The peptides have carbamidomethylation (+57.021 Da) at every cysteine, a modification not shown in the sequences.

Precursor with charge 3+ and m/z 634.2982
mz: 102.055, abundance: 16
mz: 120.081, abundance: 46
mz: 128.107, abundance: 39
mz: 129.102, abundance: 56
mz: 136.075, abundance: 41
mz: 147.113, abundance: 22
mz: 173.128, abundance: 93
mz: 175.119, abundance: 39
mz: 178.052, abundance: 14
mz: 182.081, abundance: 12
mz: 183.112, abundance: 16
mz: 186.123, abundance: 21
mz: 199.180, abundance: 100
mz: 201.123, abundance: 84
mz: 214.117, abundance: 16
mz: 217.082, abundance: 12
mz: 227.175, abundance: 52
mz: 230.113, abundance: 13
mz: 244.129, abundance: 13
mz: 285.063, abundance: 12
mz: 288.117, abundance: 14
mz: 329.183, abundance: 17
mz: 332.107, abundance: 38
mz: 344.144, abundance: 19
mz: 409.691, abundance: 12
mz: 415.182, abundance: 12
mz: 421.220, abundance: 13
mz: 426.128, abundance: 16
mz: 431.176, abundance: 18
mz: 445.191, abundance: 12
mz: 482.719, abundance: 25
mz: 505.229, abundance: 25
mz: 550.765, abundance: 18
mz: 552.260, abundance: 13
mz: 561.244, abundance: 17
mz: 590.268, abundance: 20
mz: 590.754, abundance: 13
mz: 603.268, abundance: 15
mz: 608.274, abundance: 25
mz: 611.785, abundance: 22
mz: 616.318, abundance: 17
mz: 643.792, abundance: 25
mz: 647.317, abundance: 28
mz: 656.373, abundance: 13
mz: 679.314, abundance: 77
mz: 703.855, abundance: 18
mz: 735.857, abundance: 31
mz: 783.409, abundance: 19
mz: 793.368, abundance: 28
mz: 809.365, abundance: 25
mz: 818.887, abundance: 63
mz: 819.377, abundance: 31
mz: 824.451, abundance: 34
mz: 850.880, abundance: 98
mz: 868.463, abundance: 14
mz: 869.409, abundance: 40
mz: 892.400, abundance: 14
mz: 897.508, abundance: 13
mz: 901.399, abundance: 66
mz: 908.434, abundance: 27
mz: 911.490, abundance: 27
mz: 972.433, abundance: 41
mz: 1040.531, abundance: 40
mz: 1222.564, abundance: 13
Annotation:
y1	175.119
y3	421.220
y4	552.260
y6	809.365
y7	972.433
y8^2	550.765
y9^2	608.274
y10^2	643.792
y11^2	679.314
y12^2	735.857
y13^2	793.368
y14^2	850.880
y15^2	901.399
b2	201.123
b4	431.176
y5-64	616.318
y11-64^2	647.317
y12-64^2	703.855
y14-64^2	818.887
y15-64^2	869.409
y15-18^2	892.400
b2-18	183.112
a2	173.128
internal-TD	217.082
internal-DK	244.129
internal-TDD	332.107
internal-DDL	344.144
internal-DDLA	415.182
internal-TDDL	445.191
Imm-E	102.055
Imm-Y	136.075
Candidate peptides:
1. VTDDLAADKYEQMVM(ox)R, probability 80%
2. VTDDLAADKYEQM(ox)VMR, probability 20%
Localization is not certain.
Observed mass: 1899.873 Da

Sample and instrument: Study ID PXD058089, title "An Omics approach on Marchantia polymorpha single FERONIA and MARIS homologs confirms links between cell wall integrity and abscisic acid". This sample is of Marchantia polymorpha origin. Conditions of this sample: run type: fraction series; material: thallus with rhizoids; pooled conditions: Tak-1, Tak-2, Mpfer-1, Mpmri-1; extract: strong cation exchange fractionation; fraction: SCX fraction 7. Proteolysis: trypsin. Fragmentation was carried out by HCD, with Q Exactive Plus as the instrument.